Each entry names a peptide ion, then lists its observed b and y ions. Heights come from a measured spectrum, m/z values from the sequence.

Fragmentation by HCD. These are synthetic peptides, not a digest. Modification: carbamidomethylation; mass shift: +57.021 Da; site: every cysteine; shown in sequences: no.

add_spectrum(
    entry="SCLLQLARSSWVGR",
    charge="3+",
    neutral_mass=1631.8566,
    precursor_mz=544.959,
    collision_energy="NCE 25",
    peakList=[(175.119, 5, "y1"), (232.140, 6, "y2"), (248.070, 261, "b2"), (259.148, 3, "y4²⁺"), (302.664, 2, "y5²⁺"), (331.209, 15, "y3"), (361.154, 105, "b3"), (424.230, 26, "y7²⁺"), (459.749, 67, "y8²⁺"), (471.763, 11, "b8²⁺"), (474.238, 23, "b4"), (515.279, 5, "b9²⁺"), (516.291, 147, "y9²⁺"), (517.288, 32, "y4"), (558.795, 4, "b10²⁺"), (580.320, 287, "y10²⁺"), (602.297, 6, "b5"), (604.320, 7, "y5"), (636.862, 593, "y11²⁺"), (651.835, 1, "b11²⁺"), (691.352, 19, "y6"), (693.404, 999, "y12²⁺"), (701.369, 6, "b12²⁺"), (715.381, 6, "b6"), (773.420, 28, "y13²⁺"), (786.418, 3, "b7"), (942.519, 1, "b8"), (1116.583, 1, "b10")]
)

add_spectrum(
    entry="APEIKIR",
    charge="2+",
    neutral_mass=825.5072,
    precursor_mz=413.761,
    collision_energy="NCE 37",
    peakList=[(169.097, 167, "b2"), (175.119, 372, "y1"), (265.195, 20, "y4²⁺"), (288.203, 154, "y2"), (298.140, 77, "b3"), (329.716, 17, "y5²⁺"), (378.242, 390, "y6²⁺"), (411.224, 5, "b4"), (416.298, 405, "y3"), (529.382, 890, "y4"), (658.425, 999, "y5"), (755.477, 145, "y6")]
)

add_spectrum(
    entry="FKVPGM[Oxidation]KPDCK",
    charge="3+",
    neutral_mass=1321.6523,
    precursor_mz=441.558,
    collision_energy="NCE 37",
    peakList=[(147.113, 131, "y1"), (260.115, 36, "y4²⁺"), (276.171, 321, "b2"), (307.143, 999, "y2"), (324.163, 15, "y5²⁺"), (375.239, 283, "b3"), (397.680, 21, "y6²⁺"), (422.170, 110, "y3"), (426.191, 59, "y7²⁺"), (474.717, 458, "y8²⁺"), (519.223, 760, "y4"), (524.252, 24, "y9²⁺"), (647.318, 137, "y5"), (794.354, 30, "y6"), (851.375, 129, "y7"), (948.428, 84, "y8")]
)

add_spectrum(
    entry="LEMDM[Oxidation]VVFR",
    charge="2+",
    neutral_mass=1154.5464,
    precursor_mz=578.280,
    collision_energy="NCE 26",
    peakList=[(175.119, 71, "y1"), (243.134, 693, "b2"), (322.187, 195, "y2"), (374.174, 25, "b3"), (391.697, 10, "y6²⁺"), (421.256, 150, "y3"), (457.217, 311, "y7²⁺"), (489.201, 27, "b4"), (520.324, 116, "y4"), (521.738, 47, "y8²⁺"), (636.237, 13, "b5"), (667.360, 127, "y5"), (735.305, 24, "b6"), (782.387, 341, "y6"), (834.374, 13, "b7"), (913.427, 999, "y7"), (1042.470, 185, "y8")]
)

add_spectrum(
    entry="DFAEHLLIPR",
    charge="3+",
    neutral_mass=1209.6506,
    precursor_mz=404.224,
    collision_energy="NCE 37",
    peakList=[(136.589, 10, "y2²⁺"), (175.119, 360, "y1"), (263.103, 62, "b2"), (272.172, 762, "y2"), (334.140, 7, "b3"), (374.745, 310, "y6²⁺"), (385.256, 316, "y3"), (439.266, 13, "y7²⁺"), (463.182, 2, "b4"), (474.785, 27, "y8²⁺"), (498.340, 999, "y4"), (600.241, 15, "b5"), (611.424, 824, "y5"), (713.325, 5, "b6"), (748.483, 124, "y6"), (877.525, 14, "y7"), (948.562, 4, "y8")]
)

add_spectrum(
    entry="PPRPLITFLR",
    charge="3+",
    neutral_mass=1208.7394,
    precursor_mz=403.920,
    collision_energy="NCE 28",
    peakList=[(175.119, 31, "y1"), (218.139, 6, "y3²⁺"), (268.663, 15, "y4²⁺"), (281.179, 43, "b5²⁺"), (288.203, 24, "y2"), (337.721, 33, "b6²⁺"), (388.245, 15, "b7²⁺"), (435.271, 52, "y3"), (508.324, 18, "y8²⁺"), (536.319, 137, "y4"), (556.851, 999, "y9²⁺"), (561.351, 72, "b5"), (649.403, 18, "y5"), (674.435, 24, "b6"), (859.540, 50, "y7")]
)

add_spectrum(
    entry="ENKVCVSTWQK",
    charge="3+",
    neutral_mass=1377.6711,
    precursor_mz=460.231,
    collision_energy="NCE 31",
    peakList=[(147.113, 264, "y1"), (275.171, 299, "y2"), (281.653, 40, "y4²⁺"), (316.147, 44, "b5²⁺"), (325.169, 11, "y5²⁺"), (372.188, 18, "b3"), (461.251, 685, "y3"), (471.256, 80, "b4"), (562.298, 475, "y4"), (568.300, 45, "y9²⁺"), (616.790, 17, "b10²⁺"), (625.322, 23, "y10²⁺"), (649.330, 999, "y5"), (730.355, 18, "b6"), (748.399, 187, "y6"), (908.429, 65, "y7"), (1007.498, 36, "y8")]
)

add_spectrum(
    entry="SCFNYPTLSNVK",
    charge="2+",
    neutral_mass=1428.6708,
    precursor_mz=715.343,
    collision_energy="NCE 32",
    peakList=[(147.113, 47, "y1"), (246.181, 29, "y2"), (248.070, 465, "b2"), (360.224, 63, "y3"), (379.724, 20, "y7²⁺"), (395.138, 73, "b3"), (447.256, 173, "y4"), (461.256, 8, "y8²⁺"), (509.181, 70, "b4"), (560.340, 80, "y5"), (661.388, 60, "y6"), (672.245, 110, "b5"), (758.441, 999, "y7"), (921.504, 235, "y8"), (1035.547, 195, "y9"), (1182.615, 219, "y10")]
)

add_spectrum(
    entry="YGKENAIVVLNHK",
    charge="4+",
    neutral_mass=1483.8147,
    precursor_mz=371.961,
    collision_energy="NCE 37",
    peakList=[(147.113, 743, "y1"), (284.172, 999, "y2"), (332.158, 69, "b6²⁺"), (398.215, 726, "y3"), (478.230, 96, "b4"), (511.299, 908, "y4"), (610.367, 817, "y5"), (663.310, 665, "b6"), (709.436, 303, "y6"), (776.394, 71, "b7")]
)

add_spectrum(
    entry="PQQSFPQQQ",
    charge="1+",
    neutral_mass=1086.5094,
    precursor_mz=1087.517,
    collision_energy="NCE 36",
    peakList=[(147.076, 88, "y1"), (226.119, 999, "b2"), (275.135, 146, "y2"), (354.177, 622, "b3"), (403.194, 31, "y3"), (441.209, 135, "b4"), (500.246, 267, "y4"), (588.278, 38, "b5"), (647.315, 39, "y5"), (685.330, 11, "b6")]
)

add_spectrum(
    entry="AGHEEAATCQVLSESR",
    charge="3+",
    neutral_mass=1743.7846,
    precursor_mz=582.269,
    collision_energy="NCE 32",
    peakList=[(129.066, 11, "b2"), (175.119, 48, "y1"), (198.087, 14, "b4²⁺"), (262.151, 220, "y2"), (266.125, 46, "b3"), (296.158, 16, "y5²⁺"), (298.127, 7, "b6²⁺"), (333.646, 24, "b7²⁺"), (384.170, 83, "b8²⁺"), (391.194, 76, "y3"), (395.167, 49, "b4"), (464.185, 59, "b9²⁺"), (478.226, 534, "y4"), (489.737, 17, "y8²⁺"), (524.210, 83, "b5"), (528.214, 62, "b10²⁺"), (577.748, 44, "b11²⁺"), (591.310, 999, "y5"), (595.247, 193, "b6"), (666.284, 299, "b7"), (690.378, 413, "y6"), (767.332, 214, "b8"), (818.437, 203, "y7"), (927.362, 75, "b9"), (978.467, 51, "y8"), (1055.421, 153, "b10"), (1079.515, 7, "y9"), (1154.490, 42, "b11")]
)

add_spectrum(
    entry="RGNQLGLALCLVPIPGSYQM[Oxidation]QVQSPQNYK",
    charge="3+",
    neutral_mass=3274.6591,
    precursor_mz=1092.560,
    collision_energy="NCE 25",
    peakList=[(147.113, 68, "y1"), (310.176, 63, "y2"), (370.214, 27, "b7²⁺"), (405.733, 162, "b8²⁺"), (424.219, 62, "y3"), (462.275, 157, "b9²⁺"), (542.290, 246, "b10²⁺"), (569.315, 42, "b5"), (598.832, 125, "b11²⁺"), (626.337, 48, "b6"), (648.366, 64, "b12²⁺"), (649.330, 309, "y5"), (696.893, 35, "b13²⁺"), (736.362, 258, "y6"), (739.421, 129, "b7"), (801.961, 25, "b15²⁺"), (810.458, 193, "b8"), (864.421, 163, "y7"), (885.909, 999, "y15²⁺"), (923.542, 260, "b9"), (942.451, 30, "y16²⁺"), (963.489, 131, "y8"), (990.978, 209, "y17²⁺"), (1040.512, 36, "y18²⁺"), (1083.573, 292, "b10"), (1091.548, 71, "y9"), (1093.066, 787, "b20²⁺"), (1196.657, 259, "b11"), (1238.583, 69, "y10"), (1295.725, 829, "b12"), (1366.642, 45, "y11"), (1505.862, 400, "b14"), (1602.915, 35, "b15"), (1673.759, 31, "y14"), (1770.812, 205, "y15"), (1980.948, 88, "y17")]
)

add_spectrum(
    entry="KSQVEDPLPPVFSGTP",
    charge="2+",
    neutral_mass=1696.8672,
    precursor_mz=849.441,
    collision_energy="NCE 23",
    peakList=[(116.071, 173, "y1"), (217.118, 103, "y2"), (274.140, 14, "y3"), (344.193, 21, "b3"), (361.172, 31, "y4"), (443.261, 26, "b4"), (497.764, 38, "b9²⁺"), (508.240, 68, "y5"), (546.290, 31, "b10²⁺"), (572.304, 81, "b5"), (595.824, 109, "b11²⁺"), (669.359, 163, "b12²⁺"), (687.331, 153, "b6"), (704.361, 61, "y7"), (712.875, 143, "b13²⁺"), (741.385, 124, "b14²⁺"), (784.384, 25, "b7"), (791.909, 999, "b15²⁺"), (801.414, 475, "y8"), (897.468, 876, "b8"), (994.520, 64, "b9"), (1011.551, 39, "y10"), (1126.578, 24, "y11"), (1190.642, 189, "b11"), (1337.710, 76, "b12"), (1424.742, 24, "b13"), (1481.763, 19, "b14"), (1482.747, 10, "y14"), (1582.811, 21, "b15")]
)

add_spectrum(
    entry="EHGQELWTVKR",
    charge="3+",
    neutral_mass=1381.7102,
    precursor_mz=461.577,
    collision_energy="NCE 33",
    peakList=[(175.119, 643, "y1"), (252.169, 146, "y4²⁺"), (267.109, 275, "b2"), (303.214, 170, "y2"), (324.130, 91, "b3"), (345.208, 165, "y5²⁺"), (401.750, 62, "y6²⁺"), (402.282, 259, "y3"), (466.272, 50, "y7²⁺"), (503.330, 999, "y4"), (558.812, 300, "y9²⁺"), (581.231, 271, "b5"), (627.341, 72, "y10²⁺"), (689.409, 558, "y5"), (694.315, 294, "b6"), (931.536, 95, "y7")]
)